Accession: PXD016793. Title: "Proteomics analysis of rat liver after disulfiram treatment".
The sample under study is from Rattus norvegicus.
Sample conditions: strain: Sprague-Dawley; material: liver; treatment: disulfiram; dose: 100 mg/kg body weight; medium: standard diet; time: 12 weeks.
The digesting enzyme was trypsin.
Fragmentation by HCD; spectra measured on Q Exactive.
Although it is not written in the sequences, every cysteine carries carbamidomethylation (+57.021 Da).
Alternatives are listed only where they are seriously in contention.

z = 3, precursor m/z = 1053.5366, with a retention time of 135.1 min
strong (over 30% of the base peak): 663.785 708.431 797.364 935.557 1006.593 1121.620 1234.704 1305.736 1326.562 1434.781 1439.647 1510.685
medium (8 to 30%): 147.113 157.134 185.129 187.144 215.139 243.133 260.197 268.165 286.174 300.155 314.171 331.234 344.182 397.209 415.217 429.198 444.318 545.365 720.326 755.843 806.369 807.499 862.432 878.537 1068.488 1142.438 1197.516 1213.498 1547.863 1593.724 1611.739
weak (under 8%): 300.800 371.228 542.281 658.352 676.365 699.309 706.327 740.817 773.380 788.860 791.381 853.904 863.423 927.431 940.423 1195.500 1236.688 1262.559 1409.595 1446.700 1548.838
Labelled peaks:
147.113 y1
157.134 a2
185.129 b2
187.144 internal TI-CO
215.139 internal TI
243.133 internal EL
260.197 y2
268.165 internal LAT-H2O
286.174 internal LAT
300.155 b3
314.171 internal ELA
331.234 y3
344.182 internal TIE
415.217 internal ELAT
429.198 internal EALD
444.318 y4
545.365 y5
663.785 b11^2
708.431 y6
720.326 b12^2
755.843 b13^2
797.364 b14-H2O^2
806.369 b14^2
807.499 y7
853.904 b15-H2O^2
878.537 y8
927.431 b16^2
935.557 y9
940.423 b8
1006.593 y10
1121.620 y11
1197.516 b10
1234.704 y12
1262.559 b11-CH4SO
1305.736 y13
1326.562 b11
1434.781 y14
1439.647 b12
1510.685 b13
1547.863 y15
1593.724 b14-H2O
1611.739 b14
Ranking: {"LADVM(ox)EQHQEELATIEALDAGAVYTLALK": 0.99}
Elemental formula: C138H224N34O48S | Matched intensity: 87% | Precursor neutral mass: 3157.588 Da